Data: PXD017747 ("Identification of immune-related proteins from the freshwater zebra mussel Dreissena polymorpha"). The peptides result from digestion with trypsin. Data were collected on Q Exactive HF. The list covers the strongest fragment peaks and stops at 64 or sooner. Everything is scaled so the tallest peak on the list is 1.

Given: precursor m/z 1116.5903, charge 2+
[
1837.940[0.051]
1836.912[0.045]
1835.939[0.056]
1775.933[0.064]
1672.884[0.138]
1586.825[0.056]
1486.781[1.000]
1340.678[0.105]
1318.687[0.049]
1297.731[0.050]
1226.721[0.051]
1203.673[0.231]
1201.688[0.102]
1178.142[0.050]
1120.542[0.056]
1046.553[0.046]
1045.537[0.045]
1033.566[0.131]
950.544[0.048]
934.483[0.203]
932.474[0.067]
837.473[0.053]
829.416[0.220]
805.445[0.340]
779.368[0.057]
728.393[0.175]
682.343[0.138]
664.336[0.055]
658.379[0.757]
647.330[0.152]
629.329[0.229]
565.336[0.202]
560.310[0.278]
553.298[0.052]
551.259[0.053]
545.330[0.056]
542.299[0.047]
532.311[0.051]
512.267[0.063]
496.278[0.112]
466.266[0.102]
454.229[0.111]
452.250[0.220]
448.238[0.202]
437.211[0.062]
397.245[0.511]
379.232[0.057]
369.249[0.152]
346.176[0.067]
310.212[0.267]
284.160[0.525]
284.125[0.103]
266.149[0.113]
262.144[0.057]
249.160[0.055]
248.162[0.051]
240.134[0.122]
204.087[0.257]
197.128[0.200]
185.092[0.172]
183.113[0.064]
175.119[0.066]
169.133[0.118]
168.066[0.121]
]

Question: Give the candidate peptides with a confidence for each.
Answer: SPVLYSVPADGIVEFPISVDK, probability 99%

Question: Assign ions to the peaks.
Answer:
int PV-CO	169.133
b2	185.092
int PV	197.128
y2	262.144
b3-H2O	266.149
int PAD	284.125
b3	284.160
int PVL	310.212
a4	369.249
b4-H2O	379.232
b4	397.245
y4	448.238
int PADGI	454.229
a5	532.311
b5-H2O	542.299
int PADGIV	553.298
b5	560.310
b6-H2O	629.329
b6	647.330
y6	658.379
b7-H2O	728.393
y7	805.445
y8	934.483
y9	1033.566
y11	1203.673
y12	1318.687
y14	1486.781
y16	1672.884
y17	1835.939